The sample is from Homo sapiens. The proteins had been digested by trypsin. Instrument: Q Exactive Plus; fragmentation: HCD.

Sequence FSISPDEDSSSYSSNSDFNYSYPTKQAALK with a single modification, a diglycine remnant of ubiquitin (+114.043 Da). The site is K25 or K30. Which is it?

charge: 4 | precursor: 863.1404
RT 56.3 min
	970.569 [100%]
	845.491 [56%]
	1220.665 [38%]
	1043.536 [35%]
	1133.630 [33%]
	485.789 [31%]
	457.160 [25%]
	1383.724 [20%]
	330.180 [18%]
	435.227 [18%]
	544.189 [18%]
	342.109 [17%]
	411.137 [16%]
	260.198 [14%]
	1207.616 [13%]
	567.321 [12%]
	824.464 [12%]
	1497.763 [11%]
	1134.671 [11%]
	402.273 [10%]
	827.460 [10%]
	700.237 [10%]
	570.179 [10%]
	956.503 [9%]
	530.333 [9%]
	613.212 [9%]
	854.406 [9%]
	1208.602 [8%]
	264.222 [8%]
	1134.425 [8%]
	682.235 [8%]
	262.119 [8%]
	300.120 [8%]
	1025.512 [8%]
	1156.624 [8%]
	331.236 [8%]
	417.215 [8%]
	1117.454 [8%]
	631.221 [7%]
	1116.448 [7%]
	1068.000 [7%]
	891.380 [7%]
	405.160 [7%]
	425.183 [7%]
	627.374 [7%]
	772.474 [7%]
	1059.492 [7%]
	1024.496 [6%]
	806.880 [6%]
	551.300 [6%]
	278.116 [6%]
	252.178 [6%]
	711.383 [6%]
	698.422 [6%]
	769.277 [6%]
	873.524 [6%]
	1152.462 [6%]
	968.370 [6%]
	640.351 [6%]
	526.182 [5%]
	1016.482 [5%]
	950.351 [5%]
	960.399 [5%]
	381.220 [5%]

Position of the modification: K25. Written out: FSISPDEDSSSYSSNSDFNYSYPTK[GG]QAALK. y(2) at 260.198, y(4) at 402.273 and y(5) at 530.333 will fit K25 but will not fit K30.

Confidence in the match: very high
Marked peaks: {"y(2)": 260.20, "int(FN)": 262.12, "int(NY)": 278.12, "int(SPD)": 300.12, "b(3)-H2O": 330.18, "y(3)": 331.24, "y(4)": 402.27, "b(4)-H2O": 417.22, "int(FNY)": 425.18, "b(4)": 435.23, "int(PDED)": 457.16, "y(8)^2": 485.79, "y(5)": 530.33, "int(PDEDS)": 544.19, "y(9)^2": 567.32, "int(PDEDSS)": 631.22, "int(PTK[GG]QAA)": 711.38, "y(6)": 772.47, "y(7)": 873.52, "b(8)": 891.38, "b(9)-H2O": 960.40, "y(8)": 970.57, "y(17)^2": 1024.50, "y(18)-NH3^2": 1059.49, "y(18)^2": 1068.00, "y(9)": 1133.63, "b(11)": 1152.46, "y(10)": 1220.67, "y(11)": 1383.72, "y(12)": 1497.76}